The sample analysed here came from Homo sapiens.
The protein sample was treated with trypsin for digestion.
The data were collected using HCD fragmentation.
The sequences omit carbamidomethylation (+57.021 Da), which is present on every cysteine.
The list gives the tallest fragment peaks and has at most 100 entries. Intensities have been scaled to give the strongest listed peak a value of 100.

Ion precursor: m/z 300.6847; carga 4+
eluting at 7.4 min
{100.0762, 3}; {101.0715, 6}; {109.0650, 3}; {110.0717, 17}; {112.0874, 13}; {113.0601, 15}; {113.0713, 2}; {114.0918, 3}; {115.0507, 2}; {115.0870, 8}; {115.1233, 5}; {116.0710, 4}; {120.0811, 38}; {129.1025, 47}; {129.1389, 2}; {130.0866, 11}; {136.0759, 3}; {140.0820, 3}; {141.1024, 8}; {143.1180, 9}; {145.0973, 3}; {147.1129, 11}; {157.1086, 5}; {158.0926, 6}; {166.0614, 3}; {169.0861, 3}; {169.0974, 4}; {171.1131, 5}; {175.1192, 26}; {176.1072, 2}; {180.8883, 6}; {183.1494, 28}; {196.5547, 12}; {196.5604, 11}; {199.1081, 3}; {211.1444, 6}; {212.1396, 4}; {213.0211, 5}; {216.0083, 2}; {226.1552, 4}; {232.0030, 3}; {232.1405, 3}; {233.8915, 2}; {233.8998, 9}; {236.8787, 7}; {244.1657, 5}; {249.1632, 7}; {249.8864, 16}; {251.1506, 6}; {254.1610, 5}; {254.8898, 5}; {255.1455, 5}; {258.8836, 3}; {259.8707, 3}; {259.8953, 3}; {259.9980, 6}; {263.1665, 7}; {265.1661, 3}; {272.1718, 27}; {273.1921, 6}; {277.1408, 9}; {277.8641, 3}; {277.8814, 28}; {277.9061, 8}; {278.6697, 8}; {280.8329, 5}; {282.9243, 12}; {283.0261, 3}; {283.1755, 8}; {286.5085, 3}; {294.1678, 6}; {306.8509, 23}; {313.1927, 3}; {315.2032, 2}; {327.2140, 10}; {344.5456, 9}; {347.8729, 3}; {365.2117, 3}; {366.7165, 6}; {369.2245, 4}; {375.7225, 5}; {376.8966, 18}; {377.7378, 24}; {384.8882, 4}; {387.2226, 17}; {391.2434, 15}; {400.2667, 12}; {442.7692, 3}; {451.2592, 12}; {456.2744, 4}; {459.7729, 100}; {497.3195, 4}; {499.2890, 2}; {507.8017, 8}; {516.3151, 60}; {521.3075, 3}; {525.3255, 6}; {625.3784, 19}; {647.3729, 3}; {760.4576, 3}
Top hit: APLHRPQKPR (confidence 0.99)
Mods: none; Calculated mass: 1198.7047 Da; Backbone bonds with an ion: 8 of 9; Taxon: Homo sapiens
Identified fragments: y_1 (175.1192), y_2 (272.1718), y_3 (400.2667), y_5 (625.3784), y_5^2 (313.1927), y_6^2 (391.2434), y_7^2 (459.7729), y_7^3 (306.8509), y_8^2 (516.3151), y_8^3 (344.5456), y_9^3 (376.8966), y_9^4 (282.9243), b_2 (169.0974), y_1-18 (157.1086), y_1-17 (158.0926), y_2-18 (254.1610), y_2-17 (255.1455), y_7-17^2 (451.2592), y_8-17^2 (507.8017), a_2 (141.1024), imm. Q (101.0715), imm. H (110.0717), imm. R-17 (112.0874), y_9^4+i (283.1755)